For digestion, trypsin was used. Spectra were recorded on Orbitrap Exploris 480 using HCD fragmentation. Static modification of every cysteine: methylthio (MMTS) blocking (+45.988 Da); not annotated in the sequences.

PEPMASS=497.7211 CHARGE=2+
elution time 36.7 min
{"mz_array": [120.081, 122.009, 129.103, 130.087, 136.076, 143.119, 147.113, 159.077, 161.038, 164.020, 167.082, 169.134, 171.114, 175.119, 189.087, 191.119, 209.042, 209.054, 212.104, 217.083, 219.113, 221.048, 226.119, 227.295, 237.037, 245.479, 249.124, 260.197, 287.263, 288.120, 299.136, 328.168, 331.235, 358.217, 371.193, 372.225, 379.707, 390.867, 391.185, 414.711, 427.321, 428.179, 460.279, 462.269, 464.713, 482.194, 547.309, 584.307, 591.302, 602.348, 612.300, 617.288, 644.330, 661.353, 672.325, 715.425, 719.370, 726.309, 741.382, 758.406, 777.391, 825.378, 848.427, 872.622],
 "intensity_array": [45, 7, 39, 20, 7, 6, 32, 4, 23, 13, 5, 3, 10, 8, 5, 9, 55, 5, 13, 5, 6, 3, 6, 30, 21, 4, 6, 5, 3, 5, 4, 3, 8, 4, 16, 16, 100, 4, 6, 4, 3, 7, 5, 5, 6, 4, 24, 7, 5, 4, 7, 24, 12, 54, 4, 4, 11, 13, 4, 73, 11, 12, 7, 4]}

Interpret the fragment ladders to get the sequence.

The precursor has m/z 497.7211 and charge 2+, which gives a neutral mass of 993.428 Da.

y ladder from the C-terminus, baseline water + proton = 19.018:
y1 147.113: +128.095 = K
y2 260.197: +113.084 = L/I
y3 331.235: +71.038 = A
y4 460.279: +129.044 = E
y5 547.309: +87.030 = S
y6 661.353: +114.044 = N
y7 758.406: +97.053 = P
The last y ion falls 236.03 short of MH+, which corresponds to a mass that would fit C(+45.99) + S

Sequence with mass gaps: <236.03>PNSEALK. Mass does not tell L from I, so L stands for either.

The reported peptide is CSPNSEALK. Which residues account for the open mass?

C[+45.9877]S accounts for the 236.03 gap (calc. 236.029).
Calculated mass 993.426 Da; observed 993.428 Da.

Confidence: confident, 99%
Peak assignments: a1 (122.01); y1-18 (129.10); y1-17 (130.09); y1 (147.11); internal SE-28 (189.09); a2 (209.04); internal PN (212.10); internal SE (217.08); b2 (237.04); y2 (260.20); internal SEA (288.12); internal SPN (299.14); y3 (331.24); y7-17^2 (371.19); y7^2 (379.71); y8-17^2 (414.71); internal PNSE (428.18); y4 (460.28); y5 (547.31); internal PNSEAL (612.30); y6-17 (644.33); y6 (661.35); y7-17 (741.38); y7 (758.41)